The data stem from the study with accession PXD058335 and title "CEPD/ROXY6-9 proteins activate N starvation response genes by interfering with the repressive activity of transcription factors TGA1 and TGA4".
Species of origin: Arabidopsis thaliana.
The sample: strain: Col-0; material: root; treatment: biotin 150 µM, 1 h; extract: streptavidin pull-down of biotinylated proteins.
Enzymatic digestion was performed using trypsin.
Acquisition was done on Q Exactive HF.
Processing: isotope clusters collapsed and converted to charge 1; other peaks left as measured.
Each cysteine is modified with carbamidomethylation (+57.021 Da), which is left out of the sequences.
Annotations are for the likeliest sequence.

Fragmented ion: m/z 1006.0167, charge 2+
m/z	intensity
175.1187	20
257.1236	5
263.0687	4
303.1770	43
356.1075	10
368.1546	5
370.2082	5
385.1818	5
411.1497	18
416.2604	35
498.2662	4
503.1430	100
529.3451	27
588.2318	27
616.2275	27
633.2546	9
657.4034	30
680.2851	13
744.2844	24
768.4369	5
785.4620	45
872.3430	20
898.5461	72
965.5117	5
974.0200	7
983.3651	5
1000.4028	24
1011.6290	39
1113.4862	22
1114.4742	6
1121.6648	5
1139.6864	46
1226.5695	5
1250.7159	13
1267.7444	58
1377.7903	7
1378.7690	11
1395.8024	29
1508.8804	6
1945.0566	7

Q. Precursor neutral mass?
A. The neutral mass is 2010.019 Da, from (m/z − 1.00728) × 2.

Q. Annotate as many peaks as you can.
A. 175.12: y(1), 257.12: QQ internal, 263.07: DM(ox) internal, 303.18: y(2), 356.11: b(3), 370.21: LQQ internal, 385.18: QQQ internal, 416.26: y(3), 498.27: LQQQ internal, 503.14: b(4), 529.35: y(4), 588.23: a(5), 616.23: b(5), 657.40: y(5), 680.29: b(6)-CH4SO, 744.28: b(6), 768.44: y(6)-NH3, 785.46: y(6), 872.34: b(7), 898.55: y(7), 974.02: prec-CH4SO++, 1000.40: b(8), 1011.63: y(8), 1113.49: b(9), 1139.69: y(9), 1226.57: b(10), 1250.72: y(10)-NH3, 1267.74: y(10), 1378.77: y(11)-NH3, 1395.80: y(11), 1508.88: y(12)

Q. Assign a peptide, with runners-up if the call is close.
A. (pyro)-QEDM(ox)LQQQILQQLIQR
Est. probability: 99%

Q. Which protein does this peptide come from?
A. Probable transcriptional regulator SLK1 (SLK1, Q0WVM7), residues 107 to 122 (not unique: other genes encoding it, 2).